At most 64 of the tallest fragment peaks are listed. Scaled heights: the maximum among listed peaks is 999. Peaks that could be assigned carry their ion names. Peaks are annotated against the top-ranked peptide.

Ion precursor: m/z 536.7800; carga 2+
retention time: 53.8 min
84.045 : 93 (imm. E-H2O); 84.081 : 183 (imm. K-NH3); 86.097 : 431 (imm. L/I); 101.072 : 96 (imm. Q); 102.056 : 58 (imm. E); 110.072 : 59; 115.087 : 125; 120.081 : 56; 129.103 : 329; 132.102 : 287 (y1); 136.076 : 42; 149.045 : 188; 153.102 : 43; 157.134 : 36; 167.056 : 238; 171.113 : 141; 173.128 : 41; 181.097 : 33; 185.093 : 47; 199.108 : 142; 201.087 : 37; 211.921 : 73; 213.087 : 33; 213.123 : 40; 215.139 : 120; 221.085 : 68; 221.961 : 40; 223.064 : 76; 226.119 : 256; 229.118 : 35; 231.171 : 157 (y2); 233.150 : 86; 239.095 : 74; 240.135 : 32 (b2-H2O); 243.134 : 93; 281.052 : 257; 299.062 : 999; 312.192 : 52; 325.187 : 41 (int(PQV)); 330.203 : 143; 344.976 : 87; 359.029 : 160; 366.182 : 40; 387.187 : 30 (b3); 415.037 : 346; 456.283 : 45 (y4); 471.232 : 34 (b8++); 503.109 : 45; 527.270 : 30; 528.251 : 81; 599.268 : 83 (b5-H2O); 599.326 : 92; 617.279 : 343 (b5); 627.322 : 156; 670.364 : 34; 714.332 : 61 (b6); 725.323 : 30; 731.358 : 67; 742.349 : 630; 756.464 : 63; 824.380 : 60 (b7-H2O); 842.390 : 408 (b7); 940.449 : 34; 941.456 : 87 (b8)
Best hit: KEETEPQVL - 0.99
Elemental formula: C46H77N11O18 | Monoisotopic mass: 1071.5448 Da | Share of listed intensity explained: 30% | Source protein: tRNA (guanine(6)-N(2))-methyltransferase THUMP3 (THUMPD3, Q9BV44) | Residues: 217-225 | Taxon: Homo sapiens

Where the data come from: Sample organism: Homo sapiens. Recorded for this sample: strain: HAP1; material: cultured cells; extract: HLA class I immunopeptides (W6/32 immunoprecipitation). Protease digestion: not performed. Fragment spectra were generated by HCD and measured on Q Exactive HF.